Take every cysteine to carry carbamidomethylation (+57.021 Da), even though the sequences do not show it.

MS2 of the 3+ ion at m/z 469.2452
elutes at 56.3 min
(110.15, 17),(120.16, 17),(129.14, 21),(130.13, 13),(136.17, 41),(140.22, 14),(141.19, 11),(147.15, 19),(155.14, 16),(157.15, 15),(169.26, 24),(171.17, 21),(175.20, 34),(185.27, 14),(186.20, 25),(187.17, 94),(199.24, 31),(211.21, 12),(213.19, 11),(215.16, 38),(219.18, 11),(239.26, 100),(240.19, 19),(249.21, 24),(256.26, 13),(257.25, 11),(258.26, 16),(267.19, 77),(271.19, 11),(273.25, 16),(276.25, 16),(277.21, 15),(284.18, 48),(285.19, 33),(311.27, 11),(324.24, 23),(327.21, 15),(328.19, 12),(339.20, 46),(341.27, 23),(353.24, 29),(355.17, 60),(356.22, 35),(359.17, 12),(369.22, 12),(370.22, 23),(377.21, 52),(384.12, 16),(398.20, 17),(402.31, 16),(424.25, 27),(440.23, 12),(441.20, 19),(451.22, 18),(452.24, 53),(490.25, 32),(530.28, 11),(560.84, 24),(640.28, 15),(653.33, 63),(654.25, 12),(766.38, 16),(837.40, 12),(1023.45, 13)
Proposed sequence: DVAPGEAIYITEK
Match confidence: firm
PTMs: none
Monoisotopic mass: 1404.7137 Da
Precursor mass error: +0.1 ppm
Matched intensity: 33%
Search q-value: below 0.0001
Residues the ladder does not order: D1-V2, T11-E12
Identified fragments:
y1: 147.15
y3: 377.21
y4: 490.25
y5: 653.33
y5++: 327.21
y6: 766.38
y6++: 384.12
y7: 837.40
y9: 1023.45
y10++: 560.84
b2: 215.16
b5: 440.23
b7: 640.28
y1-H2O: 129.14
y3-H2O: 359.17
a2: 187.17
a3 or y2-H2O: 258.26
y2 or b6-H2O++: 276.25
Y immonium: 136.17
y5 13C: 654.25

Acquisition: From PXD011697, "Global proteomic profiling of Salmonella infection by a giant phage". Species of origin: Salmonella phage SPN3US. Sample details: material: cells; medium: M9CA medium with glucose. The protease used was trypsin. Data were collected on Orbitrap Fusion Lumos. Low-resolution MS/MS; allow 0.5 m/z on fragment masses.